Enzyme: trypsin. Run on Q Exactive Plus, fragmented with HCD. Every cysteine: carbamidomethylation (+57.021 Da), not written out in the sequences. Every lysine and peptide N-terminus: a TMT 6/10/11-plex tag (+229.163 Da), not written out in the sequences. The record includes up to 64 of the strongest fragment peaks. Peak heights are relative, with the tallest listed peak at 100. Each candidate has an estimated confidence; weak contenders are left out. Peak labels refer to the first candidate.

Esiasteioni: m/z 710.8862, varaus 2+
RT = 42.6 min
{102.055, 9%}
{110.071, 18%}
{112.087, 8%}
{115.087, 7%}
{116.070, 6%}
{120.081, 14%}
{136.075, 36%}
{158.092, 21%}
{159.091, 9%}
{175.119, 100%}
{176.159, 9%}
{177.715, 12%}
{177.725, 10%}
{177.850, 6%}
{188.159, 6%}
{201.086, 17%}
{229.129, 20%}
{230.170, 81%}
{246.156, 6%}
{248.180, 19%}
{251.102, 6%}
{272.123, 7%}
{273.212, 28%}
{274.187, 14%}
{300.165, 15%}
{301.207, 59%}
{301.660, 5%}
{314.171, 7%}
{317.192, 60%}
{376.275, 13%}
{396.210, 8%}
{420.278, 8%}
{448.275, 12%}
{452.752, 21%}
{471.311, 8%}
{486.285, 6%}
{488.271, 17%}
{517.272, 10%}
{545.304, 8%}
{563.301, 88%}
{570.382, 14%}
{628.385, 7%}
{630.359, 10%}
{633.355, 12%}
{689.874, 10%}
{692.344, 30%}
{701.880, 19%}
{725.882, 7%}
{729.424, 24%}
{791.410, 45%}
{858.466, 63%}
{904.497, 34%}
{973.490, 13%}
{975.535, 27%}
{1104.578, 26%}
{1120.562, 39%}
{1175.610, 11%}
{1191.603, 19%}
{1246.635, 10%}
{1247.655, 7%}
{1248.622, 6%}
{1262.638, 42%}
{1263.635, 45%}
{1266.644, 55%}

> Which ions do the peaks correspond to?
y1: 175.119
y2: 246.156
y3: 317.192
y5: 517.272
y6: 630.359
y7: 729.424
y8: 858.466
y9: 973.490
y10: 1120.562
b1: 301.207
b2: 448.275
b3: 563.301
b4: 692.344
b5: 791.410
b6: 904.497
b7: 975.535
b8: 1104.578
b9: 1175.610
y1-NH3: 158.092
y2-NH3: 229.129
y3-NH3: 300.165
a1: 273.212
a2: 420.278
precursor-H2O 2+: 701.880
int(AE): 201.086
int(AEA): 272.123
int(LAE): 314.171
imm(E): 102.055
imm(R-NH3): 112.087
imm(F): 120.081
cleaved tag: 230.170

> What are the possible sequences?
AFDEVLAEAAR 99%